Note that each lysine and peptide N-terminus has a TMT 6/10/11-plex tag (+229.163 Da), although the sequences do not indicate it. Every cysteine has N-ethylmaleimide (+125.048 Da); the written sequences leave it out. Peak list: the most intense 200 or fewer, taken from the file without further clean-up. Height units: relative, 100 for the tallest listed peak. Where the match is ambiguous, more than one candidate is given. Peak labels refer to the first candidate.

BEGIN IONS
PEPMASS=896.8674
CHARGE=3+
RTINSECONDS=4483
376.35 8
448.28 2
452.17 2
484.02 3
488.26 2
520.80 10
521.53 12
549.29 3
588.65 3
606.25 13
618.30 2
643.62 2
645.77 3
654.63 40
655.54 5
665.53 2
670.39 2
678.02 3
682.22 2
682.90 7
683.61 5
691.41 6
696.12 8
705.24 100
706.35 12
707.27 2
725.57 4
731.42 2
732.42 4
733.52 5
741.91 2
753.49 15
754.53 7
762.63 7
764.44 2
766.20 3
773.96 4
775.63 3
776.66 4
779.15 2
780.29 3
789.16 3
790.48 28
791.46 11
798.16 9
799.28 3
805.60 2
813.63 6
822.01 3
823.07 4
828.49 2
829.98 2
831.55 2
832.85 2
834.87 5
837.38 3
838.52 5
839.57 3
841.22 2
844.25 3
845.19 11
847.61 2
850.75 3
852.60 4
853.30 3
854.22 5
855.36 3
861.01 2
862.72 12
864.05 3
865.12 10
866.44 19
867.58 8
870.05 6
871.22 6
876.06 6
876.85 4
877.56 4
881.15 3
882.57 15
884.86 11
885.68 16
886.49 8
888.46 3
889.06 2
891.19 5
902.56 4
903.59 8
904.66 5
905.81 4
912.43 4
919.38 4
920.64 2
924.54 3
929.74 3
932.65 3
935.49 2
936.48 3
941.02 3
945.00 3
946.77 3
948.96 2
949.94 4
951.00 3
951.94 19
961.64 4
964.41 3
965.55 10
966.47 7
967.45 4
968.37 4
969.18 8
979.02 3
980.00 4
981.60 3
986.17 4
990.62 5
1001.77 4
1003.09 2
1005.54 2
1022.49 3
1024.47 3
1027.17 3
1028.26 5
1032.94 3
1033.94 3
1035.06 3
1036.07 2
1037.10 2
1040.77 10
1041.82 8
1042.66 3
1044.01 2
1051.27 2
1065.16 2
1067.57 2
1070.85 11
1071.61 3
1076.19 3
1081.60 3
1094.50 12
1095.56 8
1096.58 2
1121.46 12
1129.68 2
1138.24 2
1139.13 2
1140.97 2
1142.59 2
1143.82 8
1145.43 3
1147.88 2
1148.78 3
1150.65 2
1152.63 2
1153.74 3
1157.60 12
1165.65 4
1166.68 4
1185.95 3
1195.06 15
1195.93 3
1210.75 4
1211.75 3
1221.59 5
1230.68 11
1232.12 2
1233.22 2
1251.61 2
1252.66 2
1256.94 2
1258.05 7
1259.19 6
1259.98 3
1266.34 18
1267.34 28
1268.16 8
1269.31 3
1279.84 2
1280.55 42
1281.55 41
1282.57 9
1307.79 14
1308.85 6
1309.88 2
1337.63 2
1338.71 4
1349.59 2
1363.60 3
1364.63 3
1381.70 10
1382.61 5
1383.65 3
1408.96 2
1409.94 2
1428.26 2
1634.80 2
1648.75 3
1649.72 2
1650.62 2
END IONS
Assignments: 376.35: y1; 733.52: y2; 790.48: y3; 903.59: y4; 1040.77: y5; 520.80: y5²⁺; 1153.74: y6; 1210.75: y7; 1307.79: y8; 654.63: y8²⁺; 705.24: y9²⁺; 798.16: y11²⁺; 862.72: y12²⁺; 1070.85: y16²⁺; 1121.46: y17²⁺; 1195.06: y18²⁺; 448.28: b2; 549.29: b3; 606.25: b4; 866.44: b6; 965.55: b7; 1094.50: b8; 1165.65: b9; 1280.55: b10; 1381.70: b11; 1648.75: b14; 1157.60: b18²⁺; 696.12: y9-H2O²⁺; 753.49: b5 or y10-H2O²⁺; 884.86: b15-H2O²⁺ or b15-NH3²⁺; 791.46: y3 iso1; 867.58: b6 iso1; 904.66: y4 iso1; 966.47: b7 iso1; 1041.82: y5 iso1; 1095.56: b8 iso1; 1211.75: y7 iso1; 1281.55: b10 iso1; 1308.85: y8 iso1; 1382.61: b11 iso1; 1649.72: b14 iso1
Proposed peptide: AFTGFIVEADTPGIHIGKK [0.99]
Mods: only the fixed ones; Formula: C117[13C]12H205N26[15N]3O32; Theoretical neutral mass: 2687.5619 Da; Precursor mass error: +6.9 ppm; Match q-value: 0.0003; Protein: Medium-chain specific acyl-CoA dehydrogenase, mitochondrial (Acadm, P45952); Position in protein: 218-236

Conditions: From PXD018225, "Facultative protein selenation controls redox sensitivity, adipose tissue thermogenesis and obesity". The sample is from Mus musculus. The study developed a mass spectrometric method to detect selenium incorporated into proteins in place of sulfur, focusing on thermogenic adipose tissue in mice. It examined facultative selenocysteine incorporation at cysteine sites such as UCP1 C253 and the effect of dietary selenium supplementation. Protein digestion was performed with trypsin. The spectra come from LTQ Orbitrap Velos, and fragmentation was by CID. Fragment tolerance: 0.5 m/z.